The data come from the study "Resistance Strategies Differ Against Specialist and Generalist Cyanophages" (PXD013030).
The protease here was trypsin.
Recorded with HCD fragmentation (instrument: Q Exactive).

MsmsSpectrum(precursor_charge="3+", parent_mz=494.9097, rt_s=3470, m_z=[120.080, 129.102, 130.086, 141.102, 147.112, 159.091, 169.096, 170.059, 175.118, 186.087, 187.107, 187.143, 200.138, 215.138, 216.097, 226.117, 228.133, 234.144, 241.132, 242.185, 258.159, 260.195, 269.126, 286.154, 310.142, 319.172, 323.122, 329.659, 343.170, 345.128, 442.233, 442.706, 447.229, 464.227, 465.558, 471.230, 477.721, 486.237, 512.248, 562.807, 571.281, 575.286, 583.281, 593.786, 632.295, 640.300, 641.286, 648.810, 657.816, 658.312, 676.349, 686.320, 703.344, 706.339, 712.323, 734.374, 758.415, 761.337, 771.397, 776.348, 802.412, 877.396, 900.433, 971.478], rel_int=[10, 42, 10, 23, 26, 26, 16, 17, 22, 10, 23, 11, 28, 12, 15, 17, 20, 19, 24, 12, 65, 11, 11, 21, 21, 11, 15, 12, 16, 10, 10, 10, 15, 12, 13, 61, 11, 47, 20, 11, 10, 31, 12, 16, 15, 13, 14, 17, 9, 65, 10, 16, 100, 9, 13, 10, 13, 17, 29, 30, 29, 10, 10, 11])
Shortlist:
* APQSQAEISEH(cam)TK [leaning, 70%]
* anything else [doubtful, 30%]
Precursor neutral mass: 1481.707 Da
Fragment ions: 129.102 y1-H2O+, 130.086 y1-NH3+, 141.102 a2+, 147.112 y1+, 169.096 b2+, 329.659 y5++, 442.233 y3+, 471.230 y12+++, 486.237 y8++, 512.248 b5+, 571.281 y4+, 583.281 b6+, 593.786 y10++, 640.300 y5-H2O+, 641.286 y5-NH3+, 648.810 y11-H2O++, 657.816 y11++, 658.312 y5+, 706.339 y12++, 712.323 b7+, 771.397 y6+, 900.433 y7+, 971.478 y8+